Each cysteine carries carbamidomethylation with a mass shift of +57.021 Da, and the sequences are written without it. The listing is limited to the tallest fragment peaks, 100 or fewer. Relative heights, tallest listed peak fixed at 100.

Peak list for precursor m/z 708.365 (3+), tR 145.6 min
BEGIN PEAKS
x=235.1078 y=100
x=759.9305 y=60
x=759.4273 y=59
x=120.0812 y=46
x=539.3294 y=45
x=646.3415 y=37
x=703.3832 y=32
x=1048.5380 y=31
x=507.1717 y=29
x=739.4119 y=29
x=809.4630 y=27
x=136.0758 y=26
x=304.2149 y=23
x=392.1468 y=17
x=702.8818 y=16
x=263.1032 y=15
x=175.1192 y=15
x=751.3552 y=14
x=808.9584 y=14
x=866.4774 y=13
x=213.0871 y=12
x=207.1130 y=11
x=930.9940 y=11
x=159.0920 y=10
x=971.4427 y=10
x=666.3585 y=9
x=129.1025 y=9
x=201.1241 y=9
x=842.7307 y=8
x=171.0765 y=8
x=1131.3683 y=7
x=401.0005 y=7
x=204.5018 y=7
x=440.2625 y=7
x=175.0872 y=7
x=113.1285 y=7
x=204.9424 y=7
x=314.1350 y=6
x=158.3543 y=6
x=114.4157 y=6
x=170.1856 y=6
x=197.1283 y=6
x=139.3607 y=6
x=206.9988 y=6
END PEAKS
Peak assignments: 235.1078 = a2; 759.9305 = y14++ isotope; 759.4273 = y14++; 120.0812 = F immonium; 539.3294 = y5; 646.3415 = y12++; 1048.5380 = y10; 507.1717 = b4; 739.4119 = y7; 392.1468 = b3; 702.8818 = y13++; 263.1032 = b2; 175.1192 = y1; 808.9584 = y15++; 866.4774 = y16++; 213.0871 = internal PD; 930.9940 = y17++; 201.1241 = internal LS
Best hit: DFEDVLLSRPPDAEPGPLR, probability 99%
Modifications: none
Formula: C94H147N25O31
Calculated mass: 2122.0695 Da
Explained intensity: 66%
Bonds covered: 10 of 18
From protein: Dedicator of cytokinesis protein 6 (DOCK6, Q96HP0)
Protein's organism: Homo sapiens
Neutral mass: 2122.073 Da

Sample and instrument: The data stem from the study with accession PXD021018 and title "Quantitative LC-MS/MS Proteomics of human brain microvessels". The sample is from Homo sapiens. Protein digestion was performed with trypsin. Measured on Q Exactive HF (HCD).